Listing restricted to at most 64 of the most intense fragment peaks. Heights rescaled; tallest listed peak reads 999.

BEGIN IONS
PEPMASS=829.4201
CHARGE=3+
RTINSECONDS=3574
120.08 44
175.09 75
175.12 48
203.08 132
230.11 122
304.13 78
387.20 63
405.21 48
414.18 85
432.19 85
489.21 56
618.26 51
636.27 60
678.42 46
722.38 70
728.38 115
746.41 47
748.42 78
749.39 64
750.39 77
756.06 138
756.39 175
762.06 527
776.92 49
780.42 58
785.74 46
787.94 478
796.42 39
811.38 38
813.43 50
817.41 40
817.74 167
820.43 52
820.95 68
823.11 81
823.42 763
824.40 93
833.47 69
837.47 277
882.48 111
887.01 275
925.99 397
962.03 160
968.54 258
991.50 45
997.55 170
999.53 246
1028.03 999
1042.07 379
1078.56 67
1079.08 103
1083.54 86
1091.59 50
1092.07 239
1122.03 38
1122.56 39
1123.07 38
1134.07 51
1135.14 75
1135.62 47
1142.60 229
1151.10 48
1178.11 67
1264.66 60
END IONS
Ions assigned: 175.12 y1 +R; 749.39 y6; 1078.56 y9 +SEI; 1264.66 y11 +SV; 882.48 y15++; 925.99 y16++ +S; 999.53 y17++ +F; 1028.03 y18++ +G; 1092.07 y19++ +Q; 728.38 y19+++; 1142.60 y20++ +T; 762.06 y20+++; 1178.11 y21++ +A; 785.74 y21+++; 203.08 b2 +MA; 304.13 b3 +T; 432.19 b4 +Q; 489.21 b5 +G; 636.27 b6 +F; 1083.54 y19-NH3++; 1134.07 y20-NH3++; 414.18 b4-H2O; 618.26 b6-H2O; 175.09 a2; 823.42 prec-H2O+++; 230.11 TQ internal; 120.08 F immonium
Candidates, best first:
  MATQGFSC(cam)LLLSVSEIDLSMKR 99%
Calculated mass: 2485.2379 Da
Precursor mass error: +0.2 ppm
Intensity explained: 55%
Measured neutral mass: 2485.238 Da

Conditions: Experimental condition: run type: standard. Fragmentation used: HCD. Sample: chemically synthesised peptides.